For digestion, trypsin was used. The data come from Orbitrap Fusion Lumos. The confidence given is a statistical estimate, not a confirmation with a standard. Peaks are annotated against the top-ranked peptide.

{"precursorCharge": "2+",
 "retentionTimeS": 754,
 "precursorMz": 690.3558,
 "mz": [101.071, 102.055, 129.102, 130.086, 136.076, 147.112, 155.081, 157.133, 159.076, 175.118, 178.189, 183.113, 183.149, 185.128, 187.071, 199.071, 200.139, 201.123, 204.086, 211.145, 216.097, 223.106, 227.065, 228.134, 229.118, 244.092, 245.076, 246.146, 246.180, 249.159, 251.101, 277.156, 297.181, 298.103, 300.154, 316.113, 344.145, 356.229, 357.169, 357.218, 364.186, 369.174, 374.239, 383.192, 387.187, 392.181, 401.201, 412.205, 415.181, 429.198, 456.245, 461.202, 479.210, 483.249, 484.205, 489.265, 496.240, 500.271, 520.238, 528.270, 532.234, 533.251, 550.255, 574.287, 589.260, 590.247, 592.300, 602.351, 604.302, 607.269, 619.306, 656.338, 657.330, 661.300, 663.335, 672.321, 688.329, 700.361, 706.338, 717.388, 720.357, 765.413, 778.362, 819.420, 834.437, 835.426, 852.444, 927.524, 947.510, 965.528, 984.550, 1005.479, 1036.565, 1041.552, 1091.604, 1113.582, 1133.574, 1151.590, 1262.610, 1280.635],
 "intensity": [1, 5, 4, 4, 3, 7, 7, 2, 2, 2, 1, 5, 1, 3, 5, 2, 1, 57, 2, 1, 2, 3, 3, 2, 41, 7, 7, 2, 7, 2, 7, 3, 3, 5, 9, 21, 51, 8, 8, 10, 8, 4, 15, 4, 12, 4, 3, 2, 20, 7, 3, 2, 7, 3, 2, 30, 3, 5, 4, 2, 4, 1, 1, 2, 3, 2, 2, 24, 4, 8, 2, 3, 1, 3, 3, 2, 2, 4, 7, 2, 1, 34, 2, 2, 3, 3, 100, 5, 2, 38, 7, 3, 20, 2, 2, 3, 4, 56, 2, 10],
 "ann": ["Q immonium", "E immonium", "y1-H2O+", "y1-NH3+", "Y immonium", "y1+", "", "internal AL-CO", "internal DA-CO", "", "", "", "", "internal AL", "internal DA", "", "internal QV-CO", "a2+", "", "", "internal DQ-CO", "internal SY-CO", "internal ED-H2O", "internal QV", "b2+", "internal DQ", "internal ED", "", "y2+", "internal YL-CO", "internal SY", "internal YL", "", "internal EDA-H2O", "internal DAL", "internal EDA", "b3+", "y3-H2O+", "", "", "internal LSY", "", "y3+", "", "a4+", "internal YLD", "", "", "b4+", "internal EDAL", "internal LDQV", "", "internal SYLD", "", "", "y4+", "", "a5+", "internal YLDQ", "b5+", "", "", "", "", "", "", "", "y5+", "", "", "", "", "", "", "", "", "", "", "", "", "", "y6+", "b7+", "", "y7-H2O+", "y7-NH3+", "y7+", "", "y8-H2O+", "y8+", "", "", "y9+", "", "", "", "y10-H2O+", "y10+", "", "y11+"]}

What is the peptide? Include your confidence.
#1 VEDALSYLDQVK	near certain

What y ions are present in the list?
y1, y2, y3, y4, y5, y6, y7, y8, y9, y10 and y11.